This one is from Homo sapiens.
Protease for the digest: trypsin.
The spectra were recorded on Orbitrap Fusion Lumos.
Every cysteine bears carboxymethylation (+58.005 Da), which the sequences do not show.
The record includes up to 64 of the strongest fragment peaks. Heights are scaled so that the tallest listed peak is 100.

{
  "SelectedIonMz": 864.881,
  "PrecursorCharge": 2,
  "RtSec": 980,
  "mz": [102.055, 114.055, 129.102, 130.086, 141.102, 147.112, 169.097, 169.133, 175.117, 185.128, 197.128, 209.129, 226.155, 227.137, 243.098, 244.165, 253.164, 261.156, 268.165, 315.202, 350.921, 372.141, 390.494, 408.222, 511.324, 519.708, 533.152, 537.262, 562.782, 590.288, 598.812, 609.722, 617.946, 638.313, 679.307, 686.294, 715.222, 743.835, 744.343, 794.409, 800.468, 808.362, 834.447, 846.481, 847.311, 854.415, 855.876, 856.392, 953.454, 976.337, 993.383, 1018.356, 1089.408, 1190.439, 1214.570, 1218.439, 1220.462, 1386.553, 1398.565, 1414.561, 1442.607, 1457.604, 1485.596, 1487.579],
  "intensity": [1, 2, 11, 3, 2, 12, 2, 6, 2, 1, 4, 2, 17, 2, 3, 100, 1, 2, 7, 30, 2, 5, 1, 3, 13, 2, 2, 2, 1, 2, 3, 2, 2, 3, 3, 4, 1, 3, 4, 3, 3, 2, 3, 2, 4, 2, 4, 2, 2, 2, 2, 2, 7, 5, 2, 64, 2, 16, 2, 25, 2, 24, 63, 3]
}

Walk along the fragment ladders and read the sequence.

Neutral mass 1727.747 Da (precursor m/z 864.881, 2+).

y ladder from the C-terminus, baseline water + proton = 19.018:
y1 147.112: +128.094 = K
y2 244.165: +97.053 = P
y3 315.202: +71.037 = A
y5 511.324: +196.122 = tentatively P + V, order unknown
MH+ minus the last y ion: 1217.43 = a gap of unknown composition

b series | from N-terminus | start H+ (1.007):
b1 114.055: +113.048 = A with the terminal +42.01
b2 243.098: +129.043 = E
b3 372.141: +129.043 = E
b4 533.152: +161.011 = C(+58.01)
b 1018.356: +485.204 = a gap of unknown composition
b 1089.408: +71.052 = A
b 1218.439: +129.031 = E
b 1414.561: +196.122 = tentatively P + V, order unknown
b 1485.596: +71.035 = A
(MH+ - H2O) less the final b ion: 225.15 = tentatively K + P, order unknown

What the steps support is (ac)-AEEC{485.204}AE{196.122}APK; they leave the rest open.

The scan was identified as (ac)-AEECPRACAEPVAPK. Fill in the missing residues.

485.204 = PRAC(cm) (calculated 485.206)
196.122 = PV (calculated 196.121)
Calculated mass 1727.749 Da; observed 1727.747 Da.

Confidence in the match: 99%
Peaks accounted for:
147.112 → y(1)
244.165 → y(2)
315.202 → y(3)
511.324 → y(5)
598.812 → y(11)^2
679.307 → y(12)^2
743.835 → y(13)^2
808.362 → y(14)^2
114.055 → b(1)
243.098 → b(2)
372.141 → b(3)
533.152 → b(4)
1018.356 → b(8)
1089.408 → b(9)
1218.439 → b(10)
609.722 → b(10)^2
1414.561 → b(12)
1485.596 → b(13)
129.102 → y(1)-H2O
130.086 → y(1)-NH3
226.155 → y(2)-H2O
227.137 → y(2)-NH3
854.415 → y(8)-H2O
590.288 → y(11)-NH3^2
1190.439 → a(10)
1457.604 → a(13)
855.876 → precursor-H2O^2
141.102 → int AP-CO
169.097 → int AP
169.133 → int PV-CO
197.128 → int PV
268.165 → int PVA
686.294 → int PRACAE
102.055 → immonium E
744.343 → y(13)^2 M+1